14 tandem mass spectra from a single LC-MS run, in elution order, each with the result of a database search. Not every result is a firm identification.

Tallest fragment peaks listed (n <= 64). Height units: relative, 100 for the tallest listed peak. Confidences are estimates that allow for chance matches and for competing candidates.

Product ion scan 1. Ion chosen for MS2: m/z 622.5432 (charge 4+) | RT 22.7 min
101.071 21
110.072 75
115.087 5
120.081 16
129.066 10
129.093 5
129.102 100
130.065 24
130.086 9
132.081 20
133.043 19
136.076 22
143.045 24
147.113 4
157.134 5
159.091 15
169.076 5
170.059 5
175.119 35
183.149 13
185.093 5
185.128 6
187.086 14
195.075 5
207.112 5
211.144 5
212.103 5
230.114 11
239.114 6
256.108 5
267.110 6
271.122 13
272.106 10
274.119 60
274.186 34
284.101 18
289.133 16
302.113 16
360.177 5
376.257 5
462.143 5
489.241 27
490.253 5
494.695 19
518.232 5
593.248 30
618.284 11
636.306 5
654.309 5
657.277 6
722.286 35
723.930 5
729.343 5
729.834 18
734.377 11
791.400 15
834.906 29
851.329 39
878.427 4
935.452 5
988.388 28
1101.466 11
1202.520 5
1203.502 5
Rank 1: DWC(cam)KTQPLKQTIHEEGC(cam)NSR
Assignment confidence: 99%
Precursor error: +0.2 ppm; Backbone bonds with an ion: 11 of 19
Matched peaks:
| m/z | ion |
|---|---|
| 110.072 | imm H |
| 274.119 | a2 |
| 851.329 | y7 |
| 722.286 | y6 |
| 175.119 | y1 |
| 593.248 | y5 |
| 834.906 | y14++ |
| 988.388 | y8 |
| 101.071 | imm Q |
| 494.695 | y8++ |
| 133.043 | imm C(cam) |
| 284.101 | b2-H2O |
| 729.834 | y12++ |
| 302.113 | b2 |
| 289.133 | internal-C(cam)K |
| 159.091 | imm W |
| 183.149 | internal-PL-CO |
| 618.284 | p-NH3++++ |
| 230.114 | internal-TQ |
| 1101.466 | y9 |
| 657.277 | y11-NH3++ |
| 267.110 | internal-HE |
| 239.114 | internal-HE-CO |
| 212.103 | internal-TQ-H2O |
| 462.143 | b3 |
| 211.144 | internal-PL |
| 1202.520 | y10 |
| 729.343 | y18+++ |

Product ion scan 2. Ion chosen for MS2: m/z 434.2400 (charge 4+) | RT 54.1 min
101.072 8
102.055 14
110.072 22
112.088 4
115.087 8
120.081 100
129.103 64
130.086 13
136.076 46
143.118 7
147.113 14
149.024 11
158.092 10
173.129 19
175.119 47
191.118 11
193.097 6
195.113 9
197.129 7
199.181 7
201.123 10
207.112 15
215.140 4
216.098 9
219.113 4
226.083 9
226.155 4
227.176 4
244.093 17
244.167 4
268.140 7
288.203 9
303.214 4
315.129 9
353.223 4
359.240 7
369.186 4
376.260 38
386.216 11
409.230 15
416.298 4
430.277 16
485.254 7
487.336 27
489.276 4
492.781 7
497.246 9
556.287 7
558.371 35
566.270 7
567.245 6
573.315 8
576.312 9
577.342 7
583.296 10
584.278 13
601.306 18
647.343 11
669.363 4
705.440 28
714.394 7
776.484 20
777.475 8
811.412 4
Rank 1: QRTQSLNEAFAALRK isolated at M+1
Assignment confidence: 55%
Close rivals: QRTQSLN(deam)EAFAALRK - 35%
A deamidated peptide is hard to tell from a heavier isotope of the unmodified one.
Matched peaks for the leading candidate:
| m/z | ion |
|---|---|
| 120.081 | imm F |
| 129.103 | y1-H2O |
| 558.371 | y5 |
| 705.440 | y6 |
| 487.336 | y4 |
| 776.484 | y7 |
| 601.306 | b5 |
| 102.055 | imm E |
| 147.113 | y1 |
| 584.278 | b5-NH3 |
| 130.086 | y1-NH3 |
| 386.216 | b3 |
| 583.296 | b5-H2O |
| 315.129 | internal-NEA |
| 497.246 | b4-NH3 |
| 101.072 | a1 |
| 268.140 | b2-NH3 |
| 714.394 | b6 |
| 303.214 | y2 |
| 416.298 | y3 |
| 353.223 | y6++ |
| 811.412 | b7-NH3 |
| 244.167 | y4++ |
| 112.088 | imm R-NH3 |
| 369.186 | b3-NH3 |

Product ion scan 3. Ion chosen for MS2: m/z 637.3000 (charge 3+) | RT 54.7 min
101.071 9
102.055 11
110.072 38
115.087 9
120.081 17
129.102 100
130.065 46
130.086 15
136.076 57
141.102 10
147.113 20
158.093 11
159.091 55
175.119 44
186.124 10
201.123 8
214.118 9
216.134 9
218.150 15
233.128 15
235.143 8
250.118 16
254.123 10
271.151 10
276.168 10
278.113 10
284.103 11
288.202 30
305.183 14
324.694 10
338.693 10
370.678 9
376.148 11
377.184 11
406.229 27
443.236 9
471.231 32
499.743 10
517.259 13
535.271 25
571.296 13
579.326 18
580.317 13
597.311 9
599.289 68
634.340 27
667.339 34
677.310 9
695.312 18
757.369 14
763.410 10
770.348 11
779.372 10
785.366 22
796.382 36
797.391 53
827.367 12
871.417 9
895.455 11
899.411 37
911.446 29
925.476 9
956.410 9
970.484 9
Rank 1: NRAEQWNVNYVETSAK isolated at M+1
Assignment confidence: 75%
Close rivals: NRAEQWNVN(deam)YVETSAK - 10%
Matched peaks for the leading candidate:
| m/z | ion |
|---|---|
| 129.102 | y1-H2O |
| 599.289 | b5 |
| 136.076 | imm Y |
| 159.091 | imm W |
| 899.411 | b7 |
| 471.231 | b4 |
| 911.446 | y8 |
| 634.340 | y6 |
| 406.229 | y4 |
| 535.271 | y5 |
| 785.366 | b6 |
| 147.113 | y1 |
| 250.118 | internal-NY-CO |
| 218.150 | y2 |
| 130.086 | y1-NH3 |
| 305.183 | y3 |
| 757.369 | a6 |
| 517.259 | y5-H2O |
| 571.296 | a5 |
| 377.184 | internal-VNY |
| 102.055 | imm E |
| 278.113 | internal-NY |
| 186.124 | internal-NV-CO |
| 499.743 | b8++ |
| 271.151 | b2 |
| 254.123 | b2-NH3 |
| 871.417 | a7 |
| 101.071 | imm Q |
| 214.118 | internal-NV |
| 443.236 | a4 |
| 201.123 | y2-NH3 |

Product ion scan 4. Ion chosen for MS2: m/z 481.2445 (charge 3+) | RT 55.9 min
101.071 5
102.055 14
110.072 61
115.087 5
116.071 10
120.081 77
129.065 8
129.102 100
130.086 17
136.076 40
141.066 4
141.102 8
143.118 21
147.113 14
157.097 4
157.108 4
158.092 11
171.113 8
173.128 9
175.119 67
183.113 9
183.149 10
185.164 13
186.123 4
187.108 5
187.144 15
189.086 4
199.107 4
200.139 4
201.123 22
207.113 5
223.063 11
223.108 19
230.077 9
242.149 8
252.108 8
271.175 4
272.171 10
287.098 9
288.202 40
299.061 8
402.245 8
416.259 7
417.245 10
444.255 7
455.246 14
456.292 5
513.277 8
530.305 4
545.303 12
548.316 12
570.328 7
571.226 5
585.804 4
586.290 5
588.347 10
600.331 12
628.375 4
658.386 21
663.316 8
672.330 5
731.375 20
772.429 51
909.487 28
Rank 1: VGN(deam)NFHNLQEIR
Assignment confidence: 70%
Close rivals: VGNN(deam)FHNLQEIR - 25%
The peaks do not settle the modification site.
Matched peaks for the leading candidate:
| m/z | ion |
|---|---|
| 129.102 | a2 |
| 120.081 | imm F |
| 175.119 | y1 |
| 110.072 | imm H |
| 772.429 | y6 |
| 288.202 | y2 |
| 909.487 | y7 |
| 658.386 | y5 |
| 102.055 | imm E |
| 455.246 | y7++ |
| 545.303 | y4 |
| 158.092 | y1-NH3 |
| 417.245 | y3 |
| 287.098 | internal-GN(deam)N |
| 230.077 | internal-N(deam)N |
| 242.149 | internal-LQ |
| 663.316 | y11-NH3++ |
| 252.108 | internal-HN |
| 101.071 | imm Q |
| 585.804 | y9++ |
| 157.108 | y1-H2O |
| 157.097 | b2 |
| 271.175 | y2-NH3 |

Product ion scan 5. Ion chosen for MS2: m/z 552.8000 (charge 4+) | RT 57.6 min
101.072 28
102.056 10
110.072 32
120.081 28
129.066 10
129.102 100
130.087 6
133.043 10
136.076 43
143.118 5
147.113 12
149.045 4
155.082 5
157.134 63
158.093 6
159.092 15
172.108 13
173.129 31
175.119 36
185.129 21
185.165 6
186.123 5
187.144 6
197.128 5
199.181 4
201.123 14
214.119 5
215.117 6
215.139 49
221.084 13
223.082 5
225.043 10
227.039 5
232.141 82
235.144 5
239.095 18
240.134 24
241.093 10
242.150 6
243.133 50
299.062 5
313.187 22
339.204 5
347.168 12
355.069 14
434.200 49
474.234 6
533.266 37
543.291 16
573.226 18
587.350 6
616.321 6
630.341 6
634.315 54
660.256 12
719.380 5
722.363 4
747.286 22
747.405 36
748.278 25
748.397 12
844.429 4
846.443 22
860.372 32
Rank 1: ALQALQQEHKAEIITVSDGR isolated at M+1
Assignment confidence: 90%
Backbone bonds with an ion: 9 of 19
Matched peaks:
| m/z | ion |
|---|---|
| 232.141 | y2 |
| 157.134 | a2 |
| 634.315 | y6 |
| 434.200 | y4 |
| 533.266 | y5 |
| 747.405 | y7 |
| 175.119 | y1 |
| 110.072 | imm H |
| 101.072 | imm Q |
| 313.187 | b3 |
| 185.129 | b2 |
| 347.168 | y3 |
| 102.056 | imm E |
| 158.093 | y1-NH3 |
| 215.117 | y2-NH3 |

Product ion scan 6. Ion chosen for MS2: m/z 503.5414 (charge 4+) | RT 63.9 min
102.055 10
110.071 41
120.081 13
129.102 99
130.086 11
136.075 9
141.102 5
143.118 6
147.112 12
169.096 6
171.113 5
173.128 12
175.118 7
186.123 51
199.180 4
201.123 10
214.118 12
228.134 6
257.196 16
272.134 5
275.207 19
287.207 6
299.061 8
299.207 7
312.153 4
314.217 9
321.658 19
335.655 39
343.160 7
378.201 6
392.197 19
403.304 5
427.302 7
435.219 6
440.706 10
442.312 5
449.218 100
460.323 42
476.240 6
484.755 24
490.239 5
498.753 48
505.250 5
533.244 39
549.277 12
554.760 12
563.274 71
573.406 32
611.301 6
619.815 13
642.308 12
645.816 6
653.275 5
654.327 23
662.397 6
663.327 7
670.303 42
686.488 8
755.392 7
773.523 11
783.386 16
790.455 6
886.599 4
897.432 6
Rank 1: RDFNHINVELSLLGKKK
Assignment confidence: 99%
Precursor error: -0.5 ppm; Backbone bonds with an ion: 14 of 16
Matched peaks:
| m/z | ion |
|---|---|
| 449.218 | b7++ |
| 129.102 | y1-H2O |
| 563.274 | b9++ |
| 186.123 | internal-GK |
| 498.753 | b8++ |
| 670.303 | b5 |
| 460.323 | y4 |
| 110.071 | imm H |
| 533.244 | b4 |
| 335.655 | b5++ |
| 573.406 | y5 |
| 654.327 | b11-H2O++ |
| 275.207 | y2 |
| 392.197 | b6++ |
| 257.196 | y2-H2O |
| 783.386 | b6 |
| 619.815 | b10++ |
| 120.081 | imm F |
| 214.118 | internal-NV |
| 173.128 | internal-LS-CO |
| 554.760 | b9-NH3++ |
| 147.112 | y1 |
| 642.308 | a5 |
| 773.523 | y7 |
| 130.086 | y1-NH3 |
| 102.055 | imm E |
| 440.706 | b7-NH3++ |
| 201.123 | internal-LS |
| 314.217 | internal-GKK |
| 686.488 | y6 |
| 343.160 | internal-NVE |
| 299.207 | internal-LGK |
| 663.327 | b11++ |
| 755.392 | a6 |
| 427.302 | internal-LGKK |
| 287.207 | y5++ |
| 228.134 | internal-IN |
| 897.432 | b7 |
| 143.118 | internal-LG-CO |
| 611.301 | b10-NH3++ |
| 490.239 | b8-NH3++ |
| 442.312 | y4-H2O |
| 653.275 | b5-NH3 |
| 272.134 | b2 |
| 403.304 | y3 |
| 505.250 | a4 |
| 171.113 | internal-LG |
| 886.599 | y8 |

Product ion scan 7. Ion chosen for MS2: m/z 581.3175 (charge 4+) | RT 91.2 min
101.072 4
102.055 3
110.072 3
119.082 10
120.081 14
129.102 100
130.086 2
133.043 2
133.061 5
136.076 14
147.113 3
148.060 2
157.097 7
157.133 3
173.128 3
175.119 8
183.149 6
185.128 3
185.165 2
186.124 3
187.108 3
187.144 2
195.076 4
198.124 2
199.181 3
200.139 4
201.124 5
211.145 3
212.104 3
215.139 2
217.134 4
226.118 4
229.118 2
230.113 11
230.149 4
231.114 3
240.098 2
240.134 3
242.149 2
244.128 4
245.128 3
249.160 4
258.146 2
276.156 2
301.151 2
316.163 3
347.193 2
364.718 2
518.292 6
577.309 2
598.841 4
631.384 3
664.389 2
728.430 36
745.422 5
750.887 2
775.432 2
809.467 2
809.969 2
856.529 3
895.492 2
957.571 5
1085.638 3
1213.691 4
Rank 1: GVTQFGN(deam)KYIQQTKPLTLER
Assignment confidence: 90%
Close rivals: GVTQ(deam)FGNKYIQQTKPLTLER - 5%
The peaks do not settle the modification site.
Precursor error: +1.3 ppm; Backbone bonds with an ion: 13 of 19
Matched peaks for the leading candidate:
| m/z | ion |
|---|---|
| 129.102 | a2 |
| 728.430 | y6 |
| 136.076 | imm Y |
| 120.081 | imm F |
| 230.113 | internal-TQ |
| 175.119 | y1 |
| 157.097 | b2 |
| 183.149 | internal-PL-CO |
| 518.292 | y4 |
| 745.422 | y12++ |
| 957.571 | y8 |
| 201.124 | internal-VT |
| 244.128 | internal-N(deam)K |
| 230.149 | a3 |
| 101.072 | imm Q |
| 598.841 | y10-NH3++ |
| 1213.691 | y10 |
| 1085.638 | y9 |
| 102.055 | imm E |
| 212.104 | internal-TQ-H2O |
| 856.529 | y7 |
| 240.134 | b3-H2O |
| 631.384 | y5 |
| 173.128 | internal-VT-CO |
| 211.145 | internal-PL |
| 187.144 | internal-LT-CO |
| 364.718 | y6++ |
| 809.969 | y13++ isotope |
| 258.146 | b3 |
| 301.151 | internal-GN(deam)K |
| 895.492 | y15++ |
| 809.467 | y13++ |
| 215.139 | internal-LT |
| 242.149 | internal-IQ |

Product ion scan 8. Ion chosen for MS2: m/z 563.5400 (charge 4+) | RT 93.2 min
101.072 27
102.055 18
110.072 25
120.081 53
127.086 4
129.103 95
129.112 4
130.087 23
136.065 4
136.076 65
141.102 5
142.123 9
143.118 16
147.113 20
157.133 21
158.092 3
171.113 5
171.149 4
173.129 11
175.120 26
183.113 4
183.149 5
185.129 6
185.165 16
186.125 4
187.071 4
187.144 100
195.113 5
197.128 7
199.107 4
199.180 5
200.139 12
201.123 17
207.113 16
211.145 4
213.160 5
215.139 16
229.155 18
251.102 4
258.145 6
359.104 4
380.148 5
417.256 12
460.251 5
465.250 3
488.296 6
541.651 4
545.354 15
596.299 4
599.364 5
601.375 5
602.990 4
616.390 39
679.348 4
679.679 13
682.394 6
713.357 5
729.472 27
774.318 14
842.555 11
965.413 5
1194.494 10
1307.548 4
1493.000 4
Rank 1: TLN(deam)DMRQEYEQLIAKNRK
Assignment confidence: 35%
Close rivals: TLNDMRQ(deam)EYEQLIAKNRK - 30%; TLNDMRQEYEQ(deam)LIAKNRK - 20%; other - 15%
The peaks do not settle the modification site.
Matched peaks for the leading candidate:
| m/z | ion |
|---|---|
| 187.144 | a2 |
| 129.103 | y1-H2O |
| 136.076 | imm Y |
| 616.390 | y5 |
| 729.472 | y6 |
| 101.072 | imm Q |
| 130.087 | y1-NH3 |
| 147.113 | y1 |
| 102.055 | imm E |
| 215.139 | b2 |
| 545.354 | y4 |
| 679.679 | y16+++ |
| 417.256 | y3 |
| 842.555 | y7 |
| 197.128 | b2-H2O |
| 599.364 | y5-NH3 |
| 602.990 | y14+++ |
| 129.112 | imm R |

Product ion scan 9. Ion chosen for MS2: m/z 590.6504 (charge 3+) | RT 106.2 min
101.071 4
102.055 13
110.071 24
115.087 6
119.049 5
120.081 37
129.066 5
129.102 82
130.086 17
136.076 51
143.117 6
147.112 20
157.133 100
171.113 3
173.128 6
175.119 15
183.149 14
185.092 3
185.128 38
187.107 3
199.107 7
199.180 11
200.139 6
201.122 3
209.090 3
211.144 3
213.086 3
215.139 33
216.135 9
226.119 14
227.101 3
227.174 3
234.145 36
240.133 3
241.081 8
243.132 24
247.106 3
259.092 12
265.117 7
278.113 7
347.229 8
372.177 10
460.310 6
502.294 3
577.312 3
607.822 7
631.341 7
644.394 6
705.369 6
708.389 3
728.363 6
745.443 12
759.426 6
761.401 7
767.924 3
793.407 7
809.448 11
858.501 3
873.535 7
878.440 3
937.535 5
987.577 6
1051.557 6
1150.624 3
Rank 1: ALLEEYNKTTM(ox)LLSK
Assignment confidence: 99%
Precursor error: +0.7 ppm; Backbone bonds with an ion: 9 of 14
Matched peaks:
| m/z | ion |
|---|---|
| 157.133 | a2 |
| 129.102 | y1-H2O |
| 136.076 | imm Y |
| 185.128 | b2 |
| 234.145 | y2 |
| 215.139 | internal-LE-CO |
| 243.132 | internal-LE |
| 147.112 | y1 |
| 130.086 | y1-NH3 |
| 102.055 | imm E |
| 745.443 | y7-CH4SO |
| 259.092 | internal-EE |
| 809.448 | y7 |
| 199.180 | internal-LL-CO |
| 372.177 | internal-LEE |
| 216.135 | y2-H2O |
| 347.229 | y3 |
| 241.081 | internal-EE-H2O |
| 793.407 | y13++ |
| 278.113 | internal-YN |
| 607.822 | y10++ |
| 873.535 | y8-CH4SO |
| 728.363 | y12-NH3++ |
| 987.577 | y9-CH4SO |
| 460.310 | y4 |
| 644.394 | y6-CH4SO |
| 173.128 | internal-LS-CO |
| 937.535 | y8 |
| 708.389 | y6 |
| 227.174 | internal-LL |
| 201.122 | internal-LS |

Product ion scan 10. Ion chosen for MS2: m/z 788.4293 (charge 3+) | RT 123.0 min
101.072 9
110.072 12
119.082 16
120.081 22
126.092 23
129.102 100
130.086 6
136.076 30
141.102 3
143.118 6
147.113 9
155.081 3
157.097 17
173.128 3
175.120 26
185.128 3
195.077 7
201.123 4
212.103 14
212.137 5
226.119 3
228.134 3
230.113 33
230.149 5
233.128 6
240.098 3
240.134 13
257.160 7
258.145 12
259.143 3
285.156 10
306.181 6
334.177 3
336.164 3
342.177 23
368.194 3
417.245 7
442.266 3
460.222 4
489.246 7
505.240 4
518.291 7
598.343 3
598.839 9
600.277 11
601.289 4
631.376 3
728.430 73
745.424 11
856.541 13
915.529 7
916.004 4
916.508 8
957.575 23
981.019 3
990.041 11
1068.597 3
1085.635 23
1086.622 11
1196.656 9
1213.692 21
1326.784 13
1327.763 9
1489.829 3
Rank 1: GVTQFGNK(ac)YIQQTKPLTLER
Assignment confidence: 99%
Precursor error: +0.7 ppm; Backbone bonds with an ion: 13 of 19
Matched peaks:
| m/z | ion |
|---|---|
| 129.102 | a2 |
| 728.430 | y6 |
| 230.113 | internal-TQ |
| 136.076 | imm Y |
| 175.120 | y1 |
| 342.177 | internal-GNK(ac) |
| 1085.635 | y9 |
| 957.575 | y8 |
| 126.092 | imm K(ac)-NH3 |
| 120.081 | imm F |
| 1213.692 | y10 |
| 157.097 | b2 |
| 212.103 | internal-TQ-H2O |
| 1326.784 | y11 |
| 240.134 | b3-H2O |
| 258.145 | b3 |
| 745.424 | y12++ |
| 285.156 | internal-NK(ac) |
| 1196.656 | y10-NH3 |
| 101.072 | imm Q |
| 598.839 | y10-NH3++ |
| 916.508 | y15++ isotope |
| 257.160 | internal-NK(ac)-CO |
| 417.245 | y3 |
| 489.246 | internal-FGNK(ac) |
| 518.291 | y4 |
| 306.181 | internal-K(ac)Y-CO |
| 143.118 | imm K(ac) |
| 230.149 | a3 |
| 505.240 | internal-GNK(ac)Y |
| 916.004 | y15++ |
| 201.123 | internal-VT |
| 631.376 | y5 |
| 173.128 | internal-VT-CO |
| 1068.597 | y9-NH3 |
| 334.177 | internal-K(ac)Y |
| 598.343 | y10-H2O++ |
| 368.194 | b4-H2O |
| 981.019 | y16-NH3++ |
| 1489.829 | y12 |

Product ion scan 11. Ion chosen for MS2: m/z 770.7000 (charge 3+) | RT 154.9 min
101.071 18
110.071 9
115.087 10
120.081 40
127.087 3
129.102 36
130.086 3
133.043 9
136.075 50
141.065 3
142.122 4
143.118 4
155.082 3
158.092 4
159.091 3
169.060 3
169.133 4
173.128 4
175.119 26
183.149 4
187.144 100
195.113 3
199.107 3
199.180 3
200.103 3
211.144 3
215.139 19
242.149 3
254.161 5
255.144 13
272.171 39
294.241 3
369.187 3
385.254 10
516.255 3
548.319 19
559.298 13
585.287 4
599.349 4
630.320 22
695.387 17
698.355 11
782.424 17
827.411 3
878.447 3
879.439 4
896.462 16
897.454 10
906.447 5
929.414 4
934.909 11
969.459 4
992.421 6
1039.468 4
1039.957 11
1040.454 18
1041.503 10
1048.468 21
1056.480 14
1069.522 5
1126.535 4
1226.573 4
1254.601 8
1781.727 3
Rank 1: TIIN(deam)RFC(cam)YGQC(cam)NSFYIPR
Assignment confidence: 65%
Close rivals: TILN(deam)RFC(cam)YGQC(cam)NSFYIPR - 35%
Mass alone cannot separate the I and L versions.
Matched peaks for the leading candidate:
| m/z | ion |
|---|---|
| 187.144 | a2 |
| 136.075 | imm Y |
| 120.081 | imm F |
| 272.171 | y2 |
| 175.119 | y1 |
| 1048.468 | y16++ |
| 215.139 | b2 |
| 548.319 | y4 |
| 101.071 | imm Q |
| 1040.454 | y16-NH3++ isotope |
| 782.424 | y6 |
| 695.387 | y5 |
| 896.462 | y7 |
| 1056.480 | y8 |
| 255.144 | y2-NH3 |
| 1039.957 | y16-NH3++ |
| 385.254 | y3 |
| 133.043 | imm C(cam) |
| 1254.601 | b10 |
| 254.161 | y2-H2O |
| 906.447 | b7 |
| 1069.522 | b8 |
| 879.439 | y7-NH3 |
| 1126.535 | b9 |
| 158.092 | y1-NH3 |
| 599.349 | b5 |
| 1039.468 | y8-NH3 |
| 183.149 | internal-IP-CO |
| 878.447 | y7-H2O |
| 211.144 | internal-IP |

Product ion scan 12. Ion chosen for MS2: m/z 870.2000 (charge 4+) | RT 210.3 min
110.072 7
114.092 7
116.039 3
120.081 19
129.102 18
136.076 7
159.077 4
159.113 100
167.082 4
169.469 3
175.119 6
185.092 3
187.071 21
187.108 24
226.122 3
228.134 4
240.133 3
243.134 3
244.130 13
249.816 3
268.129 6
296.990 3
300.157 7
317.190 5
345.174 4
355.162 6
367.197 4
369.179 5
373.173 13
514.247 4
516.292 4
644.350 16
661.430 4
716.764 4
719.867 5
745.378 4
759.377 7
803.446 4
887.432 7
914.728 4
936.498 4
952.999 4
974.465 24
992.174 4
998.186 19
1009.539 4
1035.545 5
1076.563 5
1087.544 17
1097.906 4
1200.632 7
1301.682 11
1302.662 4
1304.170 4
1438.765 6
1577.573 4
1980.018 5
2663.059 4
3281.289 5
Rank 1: SVGELPSTVESLQKVQEQVHTLLSQDQAQAAR isolated at M+1
Assignment confidence: 30%
Close rivals: SVGELPSTVESLQ(deam)KVQEQVHTLLSQDQAQAAR - 20%; SVGELPSTVESLQKVQ(deam)EQVHTLLSQDQAQAAR - 20%; SVGELPSTVESLQKVQEQ(deam)VHTLLSQDQAQAAR - 20%
Matched peaks for the leading candidate:
| m/z | ion |
|---|---|
| 159.113 | a2 |
| 974.465 | y9 |
| 187.108 | b2 |
| 187.071 | internal-GE |
| 1087.544 | y10 |
| 644.350 | y6 |
| 373.173 | b4 |
| 244.130 | b3 |
| 1301.682 | y12 |
| 1200.632 | y11 |
| 887.432 | y8 |
| 300.157 | internal-GEL |
| 110.072 | imm H |
| 759.377 | y7 |
| 355.162 | b4-H2O |
| 175.119 | y1 |
| 719.867 | y13++ |
| 317.190 | y3 |
| 1035.545 | y28+++ |
| 167.082 | internal-PS-H2O |
| 1304.170 | y23++ |
| 228.134 | internal-VQ |
| 516.292 | y5 |
| 936.498 | y25+++ |
| 159.077 | internal-GE-CO |
| 952.999 | y17-H2O++ |
| 185.092 | internal-PS |
| 243.134 | internal-EL |
| 226.122 | b3-H2O |

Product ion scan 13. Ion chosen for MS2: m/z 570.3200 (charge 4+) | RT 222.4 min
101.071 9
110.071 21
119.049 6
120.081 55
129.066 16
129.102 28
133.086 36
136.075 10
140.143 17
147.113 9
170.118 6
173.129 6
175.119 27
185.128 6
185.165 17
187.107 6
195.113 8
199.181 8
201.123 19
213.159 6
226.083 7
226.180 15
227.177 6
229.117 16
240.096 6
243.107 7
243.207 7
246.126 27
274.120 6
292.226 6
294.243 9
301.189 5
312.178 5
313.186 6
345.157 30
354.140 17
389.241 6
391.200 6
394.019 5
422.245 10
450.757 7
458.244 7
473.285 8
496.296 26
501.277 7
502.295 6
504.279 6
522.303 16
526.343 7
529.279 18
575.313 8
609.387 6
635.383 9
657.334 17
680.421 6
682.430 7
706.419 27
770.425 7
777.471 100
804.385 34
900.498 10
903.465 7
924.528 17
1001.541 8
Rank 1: C(cam)IALAQLLVEQNFPAIAIHR isolated at M+1
Assignment confidence: 90%
Backbone bonds with an ion: 14 of 19
Matched peaks:
| m/z | ion |
|---|---|
| 777.471 | y7 |
| 120.081 | imm F |
| 345.157 | b3 |
| 246.126 | a2 |
| 706.419 | y19+++ |
| 175.119 | y1 |
| 496.296 | y4 |
| 110.071 | imm H |
| 201.123 | internal-VE-CO |
| 529.279 | b5 |
| 924.528 | y8 |
| 185.165 | internal-LV-CO |
| 657.334 | b6 |
| 229.117 | internal-VE |
| 101.071 | imm Q |
| 575.313 | y10-NH3++ |
| 199.181 | internal-LL-CO |
| 458.244 | b4 |
| 770.425 | b7 |
| 243.107 | internal-QN |
| 274.120 | b2 |
| 609.387 | y5 |
| 313.186 | internal-LAQ |
| 389.241 | y7++ |
| 213.159 | internal-LV |
| 680.421 | y6 |
| 185.128 | internal-IA |
| 227.177 | internal-LL |
| 312.178 | y2 |

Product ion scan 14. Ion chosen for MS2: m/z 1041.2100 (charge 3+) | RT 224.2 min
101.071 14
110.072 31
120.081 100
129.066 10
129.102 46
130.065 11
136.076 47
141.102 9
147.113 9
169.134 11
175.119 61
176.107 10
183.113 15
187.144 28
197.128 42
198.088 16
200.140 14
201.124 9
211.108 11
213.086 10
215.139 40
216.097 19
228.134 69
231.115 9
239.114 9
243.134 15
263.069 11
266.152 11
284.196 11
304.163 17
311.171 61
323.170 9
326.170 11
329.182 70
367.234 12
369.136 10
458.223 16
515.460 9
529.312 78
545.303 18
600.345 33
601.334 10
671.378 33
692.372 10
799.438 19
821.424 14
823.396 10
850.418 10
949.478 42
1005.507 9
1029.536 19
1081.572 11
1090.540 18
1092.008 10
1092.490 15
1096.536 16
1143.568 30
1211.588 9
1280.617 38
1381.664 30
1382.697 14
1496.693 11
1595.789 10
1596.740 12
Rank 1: INTLEEQLGLLTSIVDTHNTEQAAPSGLR isolated at M+1
Assignment confidence: 85%
Close rivals: other - 15%
Backbone bonds with an ion: 14 of 28
Matched peaks:
| m/z | ion |
|---|---|
| 529.312 | y5 |
| 329.182 | b3 |
| 228.134 | b2 |
| 175.119 | y1 |
| 311.171 | b3-H2O |
| 197.128 | internal-TL-H2O |
| 215.139 | internal-TL |
| 1280.617 | y12 |
| 671.378 | y7 |
| 600.345 | y6 |
| 110.072 | imm H |
| 1381.664 | y13 |
| 1143.568 | y11 |
| 187.144 | internal-TL-CO |
| 799.438 | y8 |
| 216.097 | internal-NT |
| 1029.536 | y10 |
| 458.223 | internal-NTLE |
| 198.088 | internal-NT-H2O |
| 243.134 | internal-LE |
| 183.113 | internal-SI-H2O |
| 200.140 | a2 |
| 101.071 | imm Q |
| 211.108 | b2-NH3 |
| 1496.693 | y14 |
| 284.196 | internal-LGL |
| 1081.572 | y21-H2O++ |
| 1595.789 | y15 |
| 201.124 | internal-SI |
| 239.114 | internal-TH |
| 1005.507 | y19++ |

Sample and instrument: Sample species: Homo sapiens. Sample details: material: primary fibroblasts; treatment: untreated control; extract: nuclear protein fraction; method: LC-MS/MS Q Exactive, data-dependent, label-free. The sample was digested using trypsin. Fragmentation | HCD.